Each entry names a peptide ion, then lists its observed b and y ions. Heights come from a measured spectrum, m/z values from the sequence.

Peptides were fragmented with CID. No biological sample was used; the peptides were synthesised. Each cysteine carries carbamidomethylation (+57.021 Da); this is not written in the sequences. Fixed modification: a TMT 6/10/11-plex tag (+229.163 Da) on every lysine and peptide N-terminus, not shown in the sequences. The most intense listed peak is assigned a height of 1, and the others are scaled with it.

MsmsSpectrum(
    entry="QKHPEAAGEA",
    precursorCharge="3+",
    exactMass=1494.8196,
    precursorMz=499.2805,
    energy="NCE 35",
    masses=[358.229,418.193,426.776,475.303,539.824,575.343,610.861,639.372,644.289,703.893],
    heights=[0.02,0.04,1.00,0.08,0.20,0.20,0.18,0.35,0.12,0.33],
    ion=["b1","y5","b3 2+","b4 2+","b5 2+","b6 2+","b7 2+","b8 2+","y7","b9 2+"]
)

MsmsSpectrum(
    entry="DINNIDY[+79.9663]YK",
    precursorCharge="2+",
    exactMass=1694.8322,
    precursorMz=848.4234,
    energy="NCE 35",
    masses=[345.197,376.276,458.281,539.339,572.324,619.786,686.367,782.369,799.451,897.396,914.478,1010.480,1124.523,1157.508,1238.566,1320.571,1351.650],
    heights=[0.10,0.07,0.06,0.05,0.06,0.01,0.08,0.25,1.00,0.13,0.26,0.05,0.05,0.03,0.06,0.03,0.05],
    ion=["b1","y1","b2","y2","b3","y7 2+","b4","y3","b5","y4","b6","y5","y6","b7","y7","b8","y8"]
)

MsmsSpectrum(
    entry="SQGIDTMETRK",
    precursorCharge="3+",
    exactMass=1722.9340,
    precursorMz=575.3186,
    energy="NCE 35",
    masses=[317.202,376.276,445.261,447.257,497.781,502.282,532.377,555.295,615.366,633.424,640.348,674.840,704.377,730.393,762.467,831.441,962.481,994.555,1091.524],
    heights=[0.26,0.11,0.03,0.02,1.00,0.04,0.06,0.30,0.05,0.02,0.05,0.03,0.03,0.48,0.02,0.05,0.02,0.01,0.07],
    ion=["b1","y1","b2","y5 2+","y6 2+","b3","y2","y7 2+","b4","y3","y9 2+","b10 2+","y10 2+","b5","y4","b6","b7","y6","b8"]
)

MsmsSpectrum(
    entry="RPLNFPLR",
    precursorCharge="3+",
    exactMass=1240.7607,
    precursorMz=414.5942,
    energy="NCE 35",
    masses=[175.119,193.132,242.166,266.666,288.203,298.708,355.729,385.256,386.271,429.263,477.790,532.324,534.332,596.408,646.367,710.451,759.451,856.504,857.519],
    heights=[0.43,0.09,0.01,0.04,0.09,0.04,0.28,0.55,0.18,0.77,0.70,0.24,1.00,0.01,0.15,0.02,0.01,0.07,0.06],
    ion=["y1","y3 2+","b2 2+","y4 2+","y2","b3 2+","b4 2+","y3","b1","b5 2+","b6 2+","y4","b7 2+","b3","y5","b4","y6","y7","b5"]
)

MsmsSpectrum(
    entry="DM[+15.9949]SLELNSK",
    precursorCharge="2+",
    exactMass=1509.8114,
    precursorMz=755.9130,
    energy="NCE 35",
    masses=[345.197,376.276,463.308,577.351,579.265,690.435,692.349,819.477,821.391,932.561,934.475,1019.593,1048.518,1135.550,1166.629],
    heights=[0.28,0.16,1.00,0.20,0.08,0.52,0.20,0.20,0.28,0.12,0.08,0.16,0.56,0.08,0.08],
    ion=["b1","y1","y2","y3","b3","y4","b4","y5","b5","y6","b6","y7","b7","b8","y8"]
)

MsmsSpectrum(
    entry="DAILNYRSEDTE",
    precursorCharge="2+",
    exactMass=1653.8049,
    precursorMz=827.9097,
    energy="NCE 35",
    masses=[345.197,416.234,529.318,538.309,581.825,642.402,646.346,703.859,736.311,754.383,756.445,899.374,919.509,1013.417,1126.501,1239.585,1310.622],
    heights=[0.08,0.05,0.07,0.04,0.01,0.05,0.09,1.00,0.02,0.08,0.06,0.02,0.03,0.04,0.07,0.03,0.09],
    ion=["b1","b2","b3","b7 2+","b8 2+","b4","b9 2+","b10 2+","y6","b11 2+","b5","y7","b6","y8","y9","y10","y11"]
)

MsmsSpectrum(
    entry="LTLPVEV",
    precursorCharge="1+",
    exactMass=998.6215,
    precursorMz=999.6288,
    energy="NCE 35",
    masses=[343.254,443.250,444.302,556.334,557.386,654.439,753.507,882.550],
    heights=[0.14,0.08,0.39,0.03,1.00,0.06,0.31,0.71],
    ion=["b1","y4","b2","y5","b3","b4","b5","b6"]
)

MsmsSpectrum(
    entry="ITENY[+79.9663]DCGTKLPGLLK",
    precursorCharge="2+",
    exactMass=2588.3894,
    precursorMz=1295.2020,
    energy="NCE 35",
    masses=[376.276,444.302,489.360,573.345,602.444,659.465,687.387,692.968,756.518,772.984,860.905,869.602,917.447,930.417,952.012,965.973,994.484,1009.033,1045.444,1051.026,1073.555,1107.568,1124.078,1205.475,1226.860,1262.496,1327.908,1363.544,1384.929,1544.960,1659.987,1720.802,1833.886],
    heights=[0.10,0.05,0.10,0.10,0.05,0.06,0.05,0.01,1.00,0.10,0.02,0.23,0.08,0.05,0.02,0.14,0.04,0.05,0.65,0.45,0.02,0.59,0.09,0.07,0.11,0.08,0.04,0.02,0.10,0.45,0.03,0.06,0.38],
    ion=["y1","b2","y2","b3","y3","y4","b4","y9 2+","y5","y10 2+","b10 2+","y6","b11 2+","b5","y12 2+","b12 2+","b13 2+","y13 2+","b6","b14 2+","y14 2+","b15 2+","y15 2+","b7","y7","b8","y8","b9","y9","y10","y11","b10","b11"]
)

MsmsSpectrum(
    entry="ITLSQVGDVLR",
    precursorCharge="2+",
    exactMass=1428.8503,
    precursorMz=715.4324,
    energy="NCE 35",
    masses=[288.203,343.254,387.271,393.727,444.302,502.298,557.386,559.320,644.418,658.388,772.477,786.447,871.545,873.479,928.567,986.563,1043.593,1087.611,1142.662,1255.746],
    heights=[0.01,0.39,0.32,0.02,0.16,0.03,0.11,0.08,0.07,0.53,1.00,0.03,0.12,0.19,0.03,0.29,0.50,0.55,0.10,0.15],
    ion=["y2","b1","y3","y7 2+","b2","y4","b3","y5","b4","y6","b5","y7","b6","y8","b7","y9","b8","y10","b9","b10"]
)

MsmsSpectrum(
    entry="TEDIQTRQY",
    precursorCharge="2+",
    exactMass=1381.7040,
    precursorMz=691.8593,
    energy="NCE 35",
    masses=[310.140,331.218,460.260,466.241,537.293,567.289,575.287,601.322,808.431,816.430,917.478,923.458,1052.501,1073.579],
    heights=[0.01,0.04,0.10,0.02,0.38,0.06,1.00,0.32,0.83,0.18,0.07,0.11,0.06,0.01],
    ion=["y2","b1","b2","y3","b7 2+","y4","b3","b8 2+","y6","b5","b6","y7","y8","b7"]
)

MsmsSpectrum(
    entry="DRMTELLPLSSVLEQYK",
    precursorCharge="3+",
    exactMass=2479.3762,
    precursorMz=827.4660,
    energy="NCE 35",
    masses=[334.202,345.197,367.197,376.276,431.718,455.266,488.260,539.339,544.802,591.832,593.329,649.871,667.398,693.387,696.900,733.386,736.903,753.442,786.437,796.440,809.984,842.979,862.429,874.506,907.500,909.524,925.030,971.529,975.513,1008.593,1053.061,1068.600,1088.597,1095.625,1182.657,1295.741,1298.734,1385.766,1392.794,1472.798,1571.866,1684.951],
    heights=[0.01,0.04,0.03,0.39,0.08,0.03,0.14,0.78,0.28,0.01,0.19,0.24,0.65,0.36,0.15,0.03,0.71,0.04,1.00,0.89,0.07,0.71,0.04,0.01,0.56,0.94,0.01,0.99,0.11,0.12,0.58,0.10,0.54,0.14,0.12,0.03,0.06,0.03,0.14,0.01,0.06,0.04],
    ion=["y3 2+","b1","b4 2+","y1","b5 2+","y5 2+","b6 2+","y2","b7 2+","y8 2+","b8 2+","b9 2+","y3","b10 2+","y10 2+","b4","b11 2+","y11 2+","b12 2+","y4","y12 2+","b13 2+","b5","y13 2+","b14 2+","y5","y14 2+","b15 2+","b6","y6","b16 2+","y16 2+","b7","y7","y8","y9","b9","b10","y10","b11","b12","b13"]
)

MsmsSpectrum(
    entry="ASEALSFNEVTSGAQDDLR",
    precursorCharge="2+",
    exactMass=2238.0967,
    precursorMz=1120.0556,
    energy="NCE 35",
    masses=[388.239,403.230,517.282,518.257,588.319,646.315,701.403,717.353,774.374,788.435,861.406,861.918,926.440,935.504,962.454,1049.547,1061.522,1178.589,1190.565,1277.657,1304.608,1378.705,1451.676,1465.737,1522.759,1538.708,1593.796,1651.792,1721.854,1722.829,1836.881,1851.872,1938.904,1951.908],
    heights=[0.12,0.20,0.80,0.12,0.88,0.12,0.96,0.12,0.40,0.44,0.56,0.20,0.12,0.28,0.96,0.52,0.84,0.84,0.28,0.64,0.64,0.36,0.48,0.16,0.16,1.00,0.20,0.36,0.08,0.44,0.44,0.08,0.16,0.72],
    ion=["b2","y3","b3","y4","b4","y5","b5","y6","y7","b6","y8","y16 2+","y17 2+","b7","y9","b8","y10","b9","y11","b10","y12","b11","y13","b12","b13","y14","b14","y15","b15","y16","b16","y17","y18","b17"]
)